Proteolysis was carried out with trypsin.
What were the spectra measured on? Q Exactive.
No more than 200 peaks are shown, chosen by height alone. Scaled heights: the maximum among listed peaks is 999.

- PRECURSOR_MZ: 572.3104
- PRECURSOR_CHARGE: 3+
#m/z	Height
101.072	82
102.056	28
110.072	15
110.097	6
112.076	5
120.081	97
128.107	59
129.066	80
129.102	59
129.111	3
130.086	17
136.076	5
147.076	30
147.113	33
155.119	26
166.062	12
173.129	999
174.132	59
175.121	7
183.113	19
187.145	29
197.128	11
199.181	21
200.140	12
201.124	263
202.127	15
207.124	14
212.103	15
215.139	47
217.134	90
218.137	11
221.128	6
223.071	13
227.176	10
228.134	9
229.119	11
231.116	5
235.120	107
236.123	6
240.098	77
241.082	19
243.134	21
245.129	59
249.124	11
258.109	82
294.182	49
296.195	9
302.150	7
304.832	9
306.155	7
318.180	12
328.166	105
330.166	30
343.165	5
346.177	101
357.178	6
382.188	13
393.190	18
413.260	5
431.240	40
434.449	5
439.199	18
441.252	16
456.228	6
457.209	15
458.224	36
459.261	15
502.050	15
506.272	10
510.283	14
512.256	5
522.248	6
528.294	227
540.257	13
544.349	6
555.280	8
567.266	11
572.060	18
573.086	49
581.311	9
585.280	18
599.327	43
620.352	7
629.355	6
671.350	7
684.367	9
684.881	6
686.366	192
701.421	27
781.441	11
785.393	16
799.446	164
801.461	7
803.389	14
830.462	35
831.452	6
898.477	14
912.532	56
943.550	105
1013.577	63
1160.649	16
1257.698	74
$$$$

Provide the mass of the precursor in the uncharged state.
M = (m/z − 1.00728) × 3 = 1713.909 Da.

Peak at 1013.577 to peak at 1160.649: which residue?
The spacing of 147.072 matches phenylalanine (F), whose residue mass is 147.068.

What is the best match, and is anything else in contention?
TVEQPFTILSAPHFK
Estimated confidence: secure

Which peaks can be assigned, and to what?
  101.072 imm(Q)
  102.056 imm(E)
  110.072 imm(H)
  120.081 imm(F)
  129.102 y_1-H2O
  130.086 y_1-NH3
  147.113 y_1
  173.129 a_2
  174.132 a_2 iso1
  183.113 b_2-H2O
  187.145 int(TI-CO)
  197.128 int(TI-H2O)
  199.181 int(IL-CO)
  201.124 b_2
  202.127 b_2 iso1
  207.124 int(PH-CO)
  215.139 int(TI)
  217.134 int(PF-CO)
  218.137 int(PF-CO) iso1
  221.128 int(FT-CO)
  227.176 int(IL)
  229.119 int(VE)
  235.120 int(PH)
  236.123 int(PH) iso1
  240.098 int(EQ-H2O)
  245.129 int(PF)
  249.124 int(FT)
  258.109 int(EQ)
  294.182 y_2
  306.155 int(APH)
  328.166 int(PFT-H2O)
  330.166 b_3
  346.177 int(PFT)
  357.178 int(VEQ)
  382.188 int(PHF)
  393.190 int(SAPH)
  431.240 y_3
  458.224 b_4
  459.261 int(PFTI)
  510.283 y_4-H2O
  528.294 y_4
  555.280 b_5
  599.327 y_5
  620.352 y_11-H2O 2+
  629.355 y_11 2+
  686.366 y_6
  781.441 y_7-H2O
  799.446 y_7
  803.389 b_7
  898.477 b_8-H2O
  912.532 y_8
  1013.577 y_9
  1160.649 y_10
  1257.698 y_11

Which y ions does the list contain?
y1, y2, y3, y4, y5, y6, y7, y8, y9, y10 and y11.

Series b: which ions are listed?
b2, b3, b4, b5 and b7.